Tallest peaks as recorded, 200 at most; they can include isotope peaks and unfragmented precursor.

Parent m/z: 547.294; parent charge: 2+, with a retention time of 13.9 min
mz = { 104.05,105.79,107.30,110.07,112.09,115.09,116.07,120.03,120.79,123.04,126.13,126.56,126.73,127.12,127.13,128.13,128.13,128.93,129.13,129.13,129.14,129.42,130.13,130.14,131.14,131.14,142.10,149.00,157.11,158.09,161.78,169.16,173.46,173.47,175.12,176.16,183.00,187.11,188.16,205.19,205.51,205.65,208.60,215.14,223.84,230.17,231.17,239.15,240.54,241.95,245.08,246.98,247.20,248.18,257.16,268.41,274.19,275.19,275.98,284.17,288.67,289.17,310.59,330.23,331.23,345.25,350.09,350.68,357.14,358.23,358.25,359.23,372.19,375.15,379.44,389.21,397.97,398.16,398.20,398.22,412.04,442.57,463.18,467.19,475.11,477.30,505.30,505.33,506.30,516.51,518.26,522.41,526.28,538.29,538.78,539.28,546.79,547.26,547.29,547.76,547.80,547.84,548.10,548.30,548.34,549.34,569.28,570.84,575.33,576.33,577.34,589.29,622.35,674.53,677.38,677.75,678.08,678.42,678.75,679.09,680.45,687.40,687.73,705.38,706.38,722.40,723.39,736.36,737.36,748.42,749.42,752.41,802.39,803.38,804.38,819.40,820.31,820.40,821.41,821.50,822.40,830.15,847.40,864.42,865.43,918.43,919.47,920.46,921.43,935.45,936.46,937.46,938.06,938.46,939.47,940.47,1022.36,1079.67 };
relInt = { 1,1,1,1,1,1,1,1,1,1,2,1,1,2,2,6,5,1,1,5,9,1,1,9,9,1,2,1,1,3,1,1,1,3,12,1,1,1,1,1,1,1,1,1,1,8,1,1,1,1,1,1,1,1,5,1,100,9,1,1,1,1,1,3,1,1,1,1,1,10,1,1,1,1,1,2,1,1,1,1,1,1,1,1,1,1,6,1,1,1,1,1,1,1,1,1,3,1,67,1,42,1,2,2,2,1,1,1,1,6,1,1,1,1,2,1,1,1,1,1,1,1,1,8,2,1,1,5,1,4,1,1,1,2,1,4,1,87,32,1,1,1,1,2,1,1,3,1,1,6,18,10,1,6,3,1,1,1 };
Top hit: (+229.16)-QFAEDVR
Match confidence: confident
Mods: a TMT 6/10/11-plex tag on the N-terminus; Monoisotopic mass: 1092.5767 Da; Matched intensity: 81%; Backbone bonds with an ion: 6 of 6; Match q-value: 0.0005; Source protein: Xylosidase-like protein (CTHT_0011440, G0S0W1); Residues: 198-204; Measured neutral mass: 1092.573 Da; Order not fixed by the main ion series: none
Interpreted peaks:
mz,ion
175.12,y1 +R
274.19,y2 +V
389.21,y3 +D
518.26,y4 +E
589.29,y5 +A
736.36,y6 +F
358.23,b1 +(+229.16)-Q
505.30,b2 +F
576.33,b3 +A
705.38,b4 +E
820.40,b5 +D
919.47,b6 +V
157.11,y1-H2O
158.09,y1-NH3
257.16,y2-NH3
372.19,y3-NH3
802.39,b5-H2O
803.38,b5-NH3
330.23,a1
477.30,a2
677.38,a4
538.29,precursor-H2O²⁺
547.29,precursor²⁺
245.08,int. ED
463.18,int. FAED
112.09,Imm-R-NH3
230.17,intact tag
126.13,tag reporter
127.12,tag reporter
127.13,tag reporter
128.13,tag reporter
128.13,tag reporter
129.13,tag reporter
129.13,tag reporter
129.14,tag reporter
130.13,tag reporter
130.14,tag reporter
131.14,tag reporter
131.14,tag reporter
231.17,intact tag isotope
275.19,y2 isotope
331.23,a1 isotope
359.23,b1 isotope
506.30,b2 isotope
547.80,precursor²⁺ isotope
548.30,precursor²⁺ 2nd isotope
577.34,b3 isotope
706.38,b4 isotope
737.36,y6 isotope
804.38,b5-NH3 isotope
821.41,b5 isotope
822.40,b5 2nd isotope

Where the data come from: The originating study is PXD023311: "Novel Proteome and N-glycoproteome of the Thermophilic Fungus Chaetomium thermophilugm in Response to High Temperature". The sample was sourced from Thermochaetoides thermophila. Experimental condition: strain: CGMCC 3.17990; material: mycelium; medium: CCM medium; time: 3 days growth; temperature: 30, 50 and 55 °C mixed in one TMT set; fraction: 5. For digestion, trypsin was used. Note that the data were acquired on Q Exactive Plus with HCD fragmentation.